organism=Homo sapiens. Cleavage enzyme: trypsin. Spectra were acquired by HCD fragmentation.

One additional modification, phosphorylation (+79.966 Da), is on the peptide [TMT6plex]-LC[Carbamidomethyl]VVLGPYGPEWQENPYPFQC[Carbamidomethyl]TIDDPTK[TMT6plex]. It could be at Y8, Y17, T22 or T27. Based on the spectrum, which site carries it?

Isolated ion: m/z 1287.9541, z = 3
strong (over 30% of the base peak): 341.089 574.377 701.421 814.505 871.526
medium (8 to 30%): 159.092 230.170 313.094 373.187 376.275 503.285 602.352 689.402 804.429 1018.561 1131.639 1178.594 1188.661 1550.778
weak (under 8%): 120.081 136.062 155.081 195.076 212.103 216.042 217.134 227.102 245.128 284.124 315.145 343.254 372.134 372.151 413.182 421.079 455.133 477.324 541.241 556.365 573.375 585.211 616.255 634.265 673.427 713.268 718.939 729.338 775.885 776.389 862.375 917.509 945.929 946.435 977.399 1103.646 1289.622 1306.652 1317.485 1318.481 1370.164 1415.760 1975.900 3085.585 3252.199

When tested against y7+ at 1018.561, y8+ at 1178.594 and y11+ at 1550.778, the placement at Y17 holds and the placement at T22 does not. Take y13++ at 945.929, b8+ at 1131.639 and b9+ at 1188.661: this evidence fits Y17 and not Y8. The evidence from y3+ at 574.377, y4+ at 689.402 and y5+ at 804.429 fits Y17 and not T27. Modification site Y17, peptide [TMT6plex]-LC[Carbamidomethyl]VVLGPYGPEWQENPY[Phospho]PFQC[Carbamidomethyl]TIDDPTK[TMT6plex].

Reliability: high
Labelled peaks:
mz,ion
376.275,y1+ +K[TMT6plex]
477.324,y2+ +T
574.377,y3+ +P
689.402,y4+ +D
804.429,y5+ +D
917.509,y6+ +I
1018.561,y7+ +T
1178.594,y8+ +C[Carbamidomethyl]
1306.652,y9+ +Q
1550.778,y11+ +PF
775.885,y11++
945.929,y13++ +PY[Phospho]
343.254,b1+ +[TMT6plex]-L
503.285,b2+ +C[Carbamidomethyl]
602.352,b3+ +V
701.421,b4+ +V
814.505,b5+ +L
871.526,b6+ +G
1131.639,b8+ +PY
1188.661,b9+ +G
556.365,y3-H2O+
1289.622,y9-NH3+
673.427,a4+
1103.646,a8+
155.081,internal GP
212.103,internal NP
217.134,internal PF-CO
227.102,internal PE
245.128,internal PF
284.124,internal GPE
313.094,internal PY[Phospho]-CO
315.145,internal WQ
341.089,internal PY[Phospho]
372.151,internal QEN
373.187,internal PFQ
413.182,internal PEW
455.133,internal NPY[Phospho]
541.241,internal PEWQ
585.211,internal PY[Phospho]PF
634.265,internal PFQC[Carbamidomethyl]T
713.268,internal PY[Phospho]PFQ
120.081,imm F
159.092,imm W
216.042,imm Y(ph)
230.170,tag ion
946.435,y13++ isotope